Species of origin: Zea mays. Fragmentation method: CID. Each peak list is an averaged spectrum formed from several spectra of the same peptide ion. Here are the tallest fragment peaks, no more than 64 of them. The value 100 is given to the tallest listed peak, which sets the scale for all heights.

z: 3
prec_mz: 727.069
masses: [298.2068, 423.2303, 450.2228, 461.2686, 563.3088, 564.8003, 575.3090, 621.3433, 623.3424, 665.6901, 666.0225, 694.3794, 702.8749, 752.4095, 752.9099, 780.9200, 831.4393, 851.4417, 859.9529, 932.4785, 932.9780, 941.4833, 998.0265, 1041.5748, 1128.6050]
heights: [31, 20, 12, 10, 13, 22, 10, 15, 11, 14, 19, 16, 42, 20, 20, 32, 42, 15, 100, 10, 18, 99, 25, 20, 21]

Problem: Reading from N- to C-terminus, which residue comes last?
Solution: Residue: histidine (H).

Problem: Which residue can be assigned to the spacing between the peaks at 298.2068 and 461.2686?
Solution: The gap comes to 163.0618. The residue that fits is tyrosine (Y), residue mass 163.0633.

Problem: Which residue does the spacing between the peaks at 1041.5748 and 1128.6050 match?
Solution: Delta = 87.0302; match: serine (S) (residue mass 87.0320).

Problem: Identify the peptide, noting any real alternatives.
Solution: ALIYGTGVYLSPIHASLPVAH
Assignment confidence: confident, 99%
Not ruled out: none

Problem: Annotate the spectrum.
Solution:
- b3, 298.2068
- y4, 423.2303
- b4, 461.2686
- y11++, 564.8003
- y12++, 621.3433
- y6, 623.3424
- y19+++, 665.6901
- y19+++ isotope, 666.0225
- y7, 694.3794
- y13++, 702.8749
- y14++, 752.4095
- y14++ isotope, 752.9099
- y15++, 780.9200
- y8, 831.4393
- y17++, 859.9529
- y18-H2O++, 932.4785
- y18-H2O++ isotope, 932.9780
- y18++, 941.4833
- y19++, 998.0265
- y10, 1041.5748
- y11, 1128.6050